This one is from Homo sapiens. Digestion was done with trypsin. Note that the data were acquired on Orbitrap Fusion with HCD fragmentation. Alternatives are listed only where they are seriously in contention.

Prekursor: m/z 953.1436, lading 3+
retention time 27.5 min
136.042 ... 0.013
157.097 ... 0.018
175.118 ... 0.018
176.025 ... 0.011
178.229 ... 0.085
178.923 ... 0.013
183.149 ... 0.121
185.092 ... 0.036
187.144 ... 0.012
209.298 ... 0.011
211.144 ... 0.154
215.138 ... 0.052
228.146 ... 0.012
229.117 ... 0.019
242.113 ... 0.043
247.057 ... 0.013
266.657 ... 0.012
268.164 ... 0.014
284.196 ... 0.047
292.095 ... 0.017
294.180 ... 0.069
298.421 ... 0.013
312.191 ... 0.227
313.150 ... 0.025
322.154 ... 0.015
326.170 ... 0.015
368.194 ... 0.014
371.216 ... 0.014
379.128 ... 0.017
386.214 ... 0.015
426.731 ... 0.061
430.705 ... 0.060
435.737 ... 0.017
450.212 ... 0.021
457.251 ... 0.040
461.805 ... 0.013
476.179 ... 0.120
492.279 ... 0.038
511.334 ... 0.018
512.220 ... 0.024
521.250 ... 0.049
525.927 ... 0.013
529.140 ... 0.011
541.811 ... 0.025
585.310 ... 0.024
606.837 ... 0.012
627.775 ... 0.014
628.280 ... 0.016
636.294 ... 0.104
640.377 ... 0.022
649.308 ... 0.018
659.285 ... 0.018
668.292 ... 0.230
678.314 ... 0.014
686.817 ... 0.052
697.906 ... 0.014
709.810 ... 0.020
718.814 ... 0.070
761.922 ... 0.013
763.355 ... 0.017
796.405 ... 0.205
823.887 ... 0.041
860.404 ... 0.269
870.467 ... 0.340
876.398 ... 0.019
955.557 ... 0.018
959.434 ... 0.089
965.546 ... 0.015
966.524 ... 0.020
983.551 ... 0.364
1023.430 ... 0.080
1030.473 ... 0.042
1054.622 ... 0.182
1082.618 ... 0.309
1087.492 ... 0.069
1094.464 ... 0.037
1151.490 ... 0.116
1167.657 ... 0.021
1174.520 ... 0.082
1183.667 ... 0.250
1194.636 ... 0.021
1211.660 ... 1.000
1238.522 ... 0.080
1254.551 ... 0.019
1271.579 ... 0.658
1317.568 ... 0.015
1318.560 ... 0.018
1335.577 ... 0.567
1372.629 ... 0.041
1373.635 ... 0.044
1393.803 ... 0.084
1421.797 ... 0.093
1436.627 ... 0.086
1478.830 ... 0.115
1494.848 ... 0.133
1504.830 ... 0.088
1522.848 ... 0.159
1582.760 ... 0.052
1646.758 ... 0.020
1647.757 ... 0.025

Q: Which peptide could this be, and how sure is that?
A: {"RLLQETELVEPLTPSGAM[Dioxidation]PNQAQM[Oxidation]R": "90%"}

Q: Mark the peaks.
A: internal PS-CO at 157.097 | y(1) at 175.118 | internal PL-CO at 183.149 | internal PS at 185.092 | internal LT-CO at 187.144 | internal PL at 211.144 | internal LT at 215.138 | internal VE at 229.117 | internal PSG at 242.113 | internal GAM[Dioxidation] at 292.095 | internal PLT-H2O at 294.180 | internal PLT at 312.191 | internal PSGA at 313.150 | y(2) at 322.154 | internal VEP at 326.170 | b(6)++ at 371.216 | internal SGAM[Dioxidation] at 379.128 | y(3)-CH4SO at 386.214 | b(7)-H2O++ at 426.731 | y(7)++ at 430.705 | b(7)++ at 435.737 | y(3) at 450.212 | y(4)-CH4SO at 457.251 | internal PSGAM[Dioxidation] at 476.179 | b(8)++ at 492.279 | b(4) at 511.334 | y(8)++ at 512.220 | y(4) at 521.250 | b(9)++ at 541.811 | y(5)-CH4SO at 585.310 | y(12)-CH4SO++ at 636.294 | b(5) at 640.377 | y(5) at 649.308 | y(12)-H2O++ at 659.285 | y(12)++ at 668.292 | y(13)-CH4SO++ at 686.817 | y(13)-H2O++ at 709.810 | y(13)++ at 718.814 | b(13)++ at 761.922 | y(6) at 763.355 | y(7)-CH4SO at 796.405 | y(15)++ at 823.887 | y(7) at 860.404 | b(7) at 870.467 | a(8) at 955.557 | y(8)-CH4SO at 959.434 | b(8)-H2O at 965.546 | b(8)-NH3 at 966.524 | b(8) at 983.551 | y(8) at 1023.430 | y(9)-CH4SO at 1030.473 | a(9) at 1054.622 | b(9) at 1082.618 | y(10)-CH4SO at 1087.492 | y(9) at 1094.464 | y(10) at 1151.490 | y(11)-CH4SO at 1174.520 | a(10) at 1183.667 | b(10)-NH3 at 1194.636 | b(10) at 1211.660 | y(11) at 1238.522 | y(12)-CH4SO at 1271.579 | y(12)-H2O at 1317.568 | y(12)-NH3 at 1318.560 | y(12) at 1335.577 | y(13)-CH4SO at 1372.629 | y(13)-CH4SO isotope at 1373.635 | a(12) at 1393.803 | b(12) at 1421.797 | y(13) at 1436.627 | a(13) at 1494.848 | b(13)-H2O at 1504.830 | b(13) at 1522.848 | y(15)-CH4SO at 1582.760 | y(15) at 1646.758 | y(15) isotope at 1647.757